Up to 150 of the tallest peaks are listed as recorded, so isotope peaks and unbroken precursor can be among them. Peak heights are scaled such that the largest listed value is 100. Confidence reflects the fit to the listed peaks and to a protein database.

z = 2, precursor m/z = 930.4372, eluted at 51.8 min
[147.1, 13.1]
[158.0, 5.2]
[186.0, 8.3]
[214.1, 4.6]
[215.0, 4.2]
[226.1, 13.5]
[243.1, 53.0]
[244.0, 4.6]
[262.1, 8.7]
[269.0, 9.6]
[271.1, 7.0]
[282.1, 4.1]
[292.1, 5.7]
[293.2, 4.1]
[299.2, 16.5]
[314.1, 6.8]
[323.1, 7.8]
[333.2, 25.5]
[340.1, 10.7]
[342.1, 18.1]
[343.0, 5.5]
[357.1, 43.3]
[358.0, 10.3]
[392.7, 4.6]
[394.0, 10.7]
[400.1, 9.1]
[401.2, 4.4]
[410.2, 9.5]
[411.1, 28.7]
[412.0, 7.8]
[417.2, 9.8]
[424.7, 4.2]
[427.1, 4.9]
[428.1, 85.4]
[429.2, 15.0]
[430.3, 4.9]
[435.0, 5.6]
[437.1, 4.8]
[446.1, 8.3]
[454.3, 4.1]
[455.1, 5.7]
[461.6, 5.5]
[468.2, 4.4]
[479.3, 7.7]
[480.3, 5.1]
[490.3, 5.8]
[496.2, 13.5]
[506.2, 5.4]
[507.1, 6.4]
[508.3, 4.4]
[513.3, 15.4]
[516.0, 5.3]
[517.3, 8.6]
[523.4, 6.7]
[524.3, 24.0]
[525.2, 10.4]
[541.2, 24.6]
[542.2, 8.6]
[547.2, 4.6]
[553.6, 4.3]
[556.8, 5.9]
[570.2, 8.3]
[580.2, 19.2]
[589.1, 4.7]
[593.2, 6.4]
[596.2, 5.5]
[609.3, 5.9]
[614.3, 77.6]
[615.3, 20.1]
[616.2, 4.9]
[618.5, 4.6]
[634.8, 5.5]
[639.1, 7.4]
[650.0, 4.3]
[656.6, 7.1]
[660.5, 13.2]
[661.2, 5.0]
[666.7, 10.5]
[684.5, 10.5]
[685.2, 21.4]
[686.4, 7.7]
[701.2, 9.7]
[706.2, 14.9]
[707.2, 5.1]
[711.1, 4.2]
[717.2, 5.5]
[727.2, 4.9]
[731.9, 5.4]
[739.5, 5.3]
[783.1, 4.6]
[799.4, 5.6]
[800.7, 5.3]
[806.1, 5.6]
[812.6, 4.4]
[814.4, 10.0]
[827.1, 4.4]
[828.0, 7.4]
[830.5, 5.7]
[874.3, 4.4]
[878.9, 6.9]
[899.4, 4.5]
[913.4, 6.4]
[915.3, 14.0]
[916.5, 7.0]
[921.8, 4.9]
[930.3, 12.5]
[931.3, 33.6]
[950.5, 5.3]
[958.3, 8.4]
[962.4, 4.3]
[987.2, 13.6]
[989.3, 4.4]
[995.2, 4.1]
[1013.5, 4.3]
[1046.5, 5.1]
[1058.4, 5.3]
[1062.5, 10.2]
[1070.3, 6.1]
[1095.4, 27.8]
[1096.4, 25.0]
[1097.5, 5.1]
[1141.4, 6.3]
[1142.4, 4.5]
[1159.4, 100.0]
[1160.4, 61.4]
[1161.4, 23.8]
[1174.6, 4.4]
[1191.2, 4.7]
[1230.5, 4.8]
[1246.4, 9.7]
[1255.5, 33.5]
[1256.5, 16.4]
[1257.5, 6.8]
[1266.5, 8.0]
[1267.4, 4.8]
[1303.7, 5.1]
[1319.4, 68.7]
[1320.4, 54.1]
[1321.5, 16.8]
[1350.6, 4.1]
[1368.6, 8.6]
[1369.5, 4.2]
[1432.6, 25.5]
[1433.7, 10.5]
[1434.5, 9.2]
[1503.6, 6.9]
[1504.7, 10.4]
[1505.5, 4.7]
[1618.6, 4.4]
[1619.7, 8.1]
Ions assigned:
- 147.1: y1
- 262.1: y2
- 333.2: y3
- 446.1: y4
- 517.3: y5
- 614.3: y6
- 685.2: y7
- 814.4: y8
- 915.3: y9
- 1062.5: y10
- 1159.4: y11
- 580.2: y11++
- 1319.4: y12
- 660.5: y12++
- 1432.6: y13
- 1503.6: y14
- 243.1: b2
- 357.1: b3
- 428.1: b4
- 541.2: b5
- 701.2: b6
- 1046.5: b9
- 1246.4: b11
- 596.2: y6-H2O
- 1141.4: y11-H2O
- 226.1: b2-NH3
- 340.1: b3-NH3
- 410.2: b4-H2O
- 411.1: b4-NH3
- 524.3: b5-NH3
- 400.1: a4
- 358.0: b3 iso1
- 412.0: b4-NH3 iso1
- 525.2: b5-NH3 iso1
- 542.2: b5 iso1
- 615.3: y6 iso1
- 686.4: y7 iso1
- 1160.4: y11 iso1
- 1320.4: y12 iso1
- 1433.7: y13 iso1
Possible peptides:
1. NQNAIC(cam)PM(ox)TEAPAIADK: 0.99
PTMs: carbamidomethylation on C6 and oxidation on M8
Chemical formula: C76H126N22O28S2
Cleavages seen: 15 of 16
Protein: Aspartate--tRNA ligase (aspS, D6GSA9)
Location: 562-578
Taxon: Filifactor alocis
Precursor neutral mass: 1858.860 Da

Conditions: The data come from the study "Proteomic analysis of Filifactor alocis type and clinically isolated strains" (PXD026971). Sample source (organism): Filifactor alocis. The study compares the whole proteomes of a Filifactor alocis reference strain and nine clinical oral isolates by label-free quantification, in triplicate cultures per strain. Strains carrying the RTX toxin gene ftxA are compared with strains lacking it. Sample conditions: material: cells; medium: fastidious anaerobe agar; time: 3 days; extract: tryptic digest (PreOmics iST). Peptides were produced with trypsin as the protease. Fragmentation: HCD; instrument: Orbitrap Fusion. Fragment m/z values are accurate only to about 0.5.